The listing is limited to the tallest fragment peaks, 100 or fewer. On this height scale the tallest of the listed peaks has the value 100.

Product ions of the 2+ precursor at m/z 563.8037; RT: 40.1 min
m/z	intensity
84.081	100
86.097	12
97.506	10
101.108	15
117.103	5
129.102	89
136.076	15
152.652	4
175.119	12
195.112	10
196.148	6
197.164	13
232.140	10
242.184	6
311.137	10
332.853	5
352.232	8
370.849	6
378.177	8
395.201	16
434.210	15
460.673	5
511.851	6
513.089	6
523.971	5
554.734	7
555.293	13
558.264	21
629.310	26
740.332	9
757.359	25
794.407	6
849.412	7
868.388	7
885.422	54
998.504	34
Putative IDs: {"KLQQAYYGR": "high, 99%"}
Modifications: none; Molecular formula: C51H79N15O14; Theoretical neutral mass: 1125.5931 Da; Precursor mass error: -0.2 ppm; Share of listed intensity explained: 65%; Order not fixed by the main ion series: none
Peak identities:
  84.081 imm K-17
  86.097 imm L/I
  101.108 a1
  136.076 imm Y
  175.119 y1
  232.140 y2
  242.184 b2
  352.232 b3-18
  378.177 y3-17
  395.201 y3
  555.293 p-17^2
  558.264 y4
  629.310 y5
  740.332 y6-17
  757.359 y6
  868.388 y7-17
  885.422 y7
  998.504 y8

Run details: The study's record names Leishmania tarentolae and Trypanosoma cruzi cruzi. Proteolytic enzyme: trypsin. Run on Q Exactive.